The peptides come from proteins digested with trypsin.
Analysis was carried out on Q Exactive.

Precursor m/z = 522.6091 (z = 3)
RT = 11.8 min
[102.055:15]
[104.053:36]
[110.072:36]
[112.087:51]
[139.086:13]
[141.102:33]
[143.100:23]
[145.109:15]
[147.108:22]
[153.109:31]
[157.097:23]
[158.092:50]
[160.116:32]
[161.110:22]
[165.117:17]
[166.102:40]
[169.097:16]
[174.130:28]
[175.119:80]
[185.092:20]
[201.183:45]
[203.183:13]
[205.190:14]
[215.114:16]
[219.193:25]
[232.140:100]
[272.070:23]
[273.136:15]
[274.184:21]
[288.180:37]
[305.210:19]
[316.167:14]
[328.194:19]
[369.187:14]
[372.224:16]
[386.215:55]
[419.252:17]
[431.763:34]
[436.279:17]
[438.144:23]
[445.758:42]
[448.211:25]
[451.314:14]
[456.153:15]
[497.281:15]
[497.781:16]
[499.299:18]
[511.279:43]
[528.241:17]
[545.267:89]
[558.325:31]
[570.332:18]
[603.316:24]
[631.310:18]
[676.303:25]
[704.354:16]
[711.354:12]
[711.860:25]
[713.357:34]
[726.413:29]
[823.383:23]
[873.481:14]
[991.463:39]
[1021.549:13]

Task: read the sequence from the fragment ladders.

Precursor (3+) at m/z 522.6091: neutral mass 1564.805 Da.

The y series is read from the C-terminus and starts from water plus a proton (19.018):
y1 175.119: +156.101 = R
y2 232.140: +57.021 = G
y4 448.211: +216.071 = a gap (could be D + T, or E + S, in either order)
y5 545.267: +97.056 = P
y6 676.303: +131.036 = M
y7 823.383: +147.080 = F
y9 991.463: +168.080 = a gap (could be A + P, in either order)
Mass difference, last y ion to MH+: 574.35 = a gap (could be N + R, after taking off the terminal +304.21, in either order)

Stepping through the b ions from the N-terminus, beginning from a proton (1.007):
b1 419.252: +418.245 = N with the terminal +304.21
b? 1021.549: +602.297 = residues not identified by this step

Joining the ladders at b 419.252 and y 991.463: 156.11 = R

Reading, N- to C-terminus: (+304.21)-NR{168.080}FMP{216.071}GR (unresolved stretches are given as masses).

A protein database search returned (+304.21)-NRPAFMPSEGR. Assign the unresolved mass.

PA accounts for the 168.080 gap (calc. 168.090).
SE accounts for the 216.071 gap (calc. 216.075).
Whole peptide: calculated 1564.809 Da, measured 1564.805.

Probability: 0.99
Peak annotations: 175.119 [y1 +R] | 232.140 [y2 +G] | 448.211 [y4 +SE] | 545.267 [y5 +P] | 273.136 [y5²⁺] | 676.303 [y6 +M] | 823.383 [y7 +F] | 991.463 [y9 +PA] | 419.252 [b1 +(+304.21)-N] | 288.180 [b2²⁺ +R] | 372.224 [b4²⁺ +PA] | 445.758 [b5²⁺ +F] | 1021.549 [b6 +M] | 511.279 [b6²⁺] | 603.316 [b8²⁺ +PS] | 158.092 [y1-NH3] | 215.114 [y2-NH3] | 528.241 [y5-NH3] | 558.325 [b2-NH3] | 328.194 [b3-NH3²⁺] | 726.413 [b4-NH3] | 873.481 [b5-NH3] | 141.102 [internal PA-CO] | 157.097 [internal PS-CO] | 169.097 [internal PA] | 185.092 [internal PS] | 102.055 [immonium E] | 104.053 [immonium M] | 112.087 [immonium R-NH3] | 305.210 [whole tag]